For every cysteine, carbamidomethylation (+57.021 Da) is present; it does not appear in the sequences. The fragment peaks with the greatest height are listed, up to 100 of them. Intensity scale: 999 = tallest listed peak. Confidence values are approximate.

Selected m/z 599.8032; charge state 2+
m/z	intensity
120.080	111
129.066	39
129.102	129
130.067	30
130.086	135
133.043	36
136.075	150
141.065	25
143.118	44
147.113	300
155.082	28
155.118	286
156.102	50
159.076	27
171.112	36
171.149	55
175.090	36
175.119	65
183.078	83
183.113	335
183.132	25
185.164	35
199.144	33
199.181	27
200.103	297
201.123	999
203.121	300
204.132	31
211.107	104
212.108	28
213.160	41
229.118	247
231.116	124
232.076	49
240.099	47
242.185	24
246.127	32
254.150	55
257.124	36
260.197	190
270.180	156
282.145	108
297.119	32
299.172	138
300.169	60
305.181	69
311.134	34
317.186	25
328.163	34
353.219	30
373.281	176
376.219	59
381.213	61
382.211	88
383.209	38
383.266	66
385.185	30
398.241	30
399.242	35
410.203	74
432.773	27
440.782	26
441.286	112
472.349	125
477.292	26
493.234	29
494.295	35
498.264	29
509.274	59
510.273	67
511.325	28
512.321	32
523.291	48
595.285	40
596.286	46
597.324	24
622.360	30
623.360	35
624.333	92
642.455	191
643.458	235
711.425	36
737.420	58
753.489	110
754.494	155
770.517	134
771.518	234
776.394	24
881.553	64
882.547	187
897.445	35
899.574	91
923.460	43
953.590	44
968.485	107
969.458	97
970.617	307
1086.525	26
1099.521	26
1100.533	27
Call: VMACLTFATGK, probability 0.99
Monoisotopic mass: 1197.5886 Da; Backbone bonds with an ion: 10 of 10; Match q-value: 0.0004; Precursor neutral mass: 1197.592 Da; Residues the ladder does not order: none
Annotated peaks: 120.08 -> Imm-F, 129.10 -> y1-H2O+, 130.09 -> y1-NH3+, 133.04 -> Imm-C(cam), 147.11 -> y1+, 203.12 -> a2+, 204.13 -> y2+, 231.12 -> b2+, 305.18 -> y3+, 376.22 -> y4+, 523.29 -> y5+, 624.33 -> y6+, 737.42 -> y7+, 897.45 -> y8+, 968.49 -> y9+, 1099.52 -> y10+, 1100.53 -> y10+ isotope

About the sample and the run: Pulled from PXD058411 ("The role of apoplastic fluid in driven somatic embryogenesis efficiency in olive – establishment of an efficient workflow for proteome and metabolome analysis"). The origin of the sample is Olea europaea subsp. europaea. Conditioned medium centrifuged, filtered (0.45/0.22 µm), lyophilized, TCA/acetone precipitated (or loaded directly), S-Trap trypsin digestion, C18 StageTip cleanup; nanoLC on 50 cm C18, 90 min gradient, Orbitrap Exploris 240 positive DDA top20 HCD. Sample conditions: strain: cultivar Galega vulgar, embryogenic line; material: conditioned culture medium (secretome). Proteolysis: trypsin. Analysis was carried out on Orbitrap Exploris 240.